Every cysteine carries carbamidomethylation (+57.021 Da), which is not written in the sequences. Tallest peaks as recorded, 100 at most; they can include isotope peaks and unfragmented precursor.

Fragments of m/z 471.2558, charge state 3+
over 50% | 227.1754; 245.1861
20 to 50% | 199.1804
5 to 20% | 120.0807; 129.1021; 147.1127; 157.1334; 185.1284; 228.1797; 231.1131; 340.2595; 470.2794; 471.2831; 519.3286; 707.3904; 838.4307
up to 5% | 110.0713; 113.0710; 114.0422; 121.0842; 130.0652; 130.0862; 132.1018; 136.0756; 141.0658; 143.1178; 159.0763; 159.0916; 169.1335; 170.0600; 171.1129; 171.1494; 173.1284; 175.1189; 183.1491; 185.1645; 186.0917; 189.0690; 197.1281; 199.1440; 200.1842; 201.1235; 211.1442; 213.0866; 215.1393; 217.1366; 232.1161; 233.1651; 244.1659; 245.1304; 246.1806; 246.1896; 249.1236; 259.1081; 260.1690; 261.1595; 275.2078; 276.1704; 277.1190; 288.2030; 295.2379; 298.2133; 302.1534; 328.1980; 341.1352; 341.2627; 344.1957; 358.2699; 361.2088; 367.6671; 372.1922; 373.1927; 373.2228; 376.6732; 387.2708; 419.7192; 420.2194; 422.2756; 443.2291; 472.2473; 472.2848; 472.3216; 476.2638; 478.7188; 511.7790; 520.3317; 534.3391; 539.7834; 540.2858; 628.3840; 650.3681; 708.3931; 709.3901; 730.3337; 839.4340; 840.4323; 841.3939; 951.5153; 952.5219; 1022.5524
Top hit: EFLALMGMPFKK
How sure: confident
Also possible: none in contention
Elemental formula: C67H106N14O15S2
Error: +3.7 ppm
Share of listed intensity explained: 23%
Matched peaks: [(147.1127, "y1 +K"), (275.2078, "y2 +K"), (422.2756, "y3 +F"), (519.3286, "y4 +P"), (260.1690, "y4^2"), (650.3681, "y5 +M"), (707.3904, "y6 +G"), (838.4307, "y7 +M"), (419.7192, "y7^2"), (951.5153, "y8 +L"), (476.2638, "y8^2"), (1022.5524, "y9 +A"), (511.7790, "y9^2"), (277.1190, "b2 +EF"), (129.1021, "y1-H2O"), (130.0862, "y1-NH3"), (259.1081, "b2-H2O"), (372.1922, "b3-H2O"), (443.2291, "b4-H2O"), (249.1236, "a2"), (120.0807, "imm. F"), (121.0842, "imm. F 13C"), (373.1927, "b3-H2O 13C"), (420.2194, "y7^2 13C"), (520.3317, "y4 13C"), (708.3931, "y6 13C"), (709.3901, "y6 13C2"), (839.4340, "y7 13C"), (840.4323, "y7 13C2"), (952.5219, "y8 13C")]

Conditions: Digestion protease: trypsin. Setup: Orbitrap Exploris 480, HCD.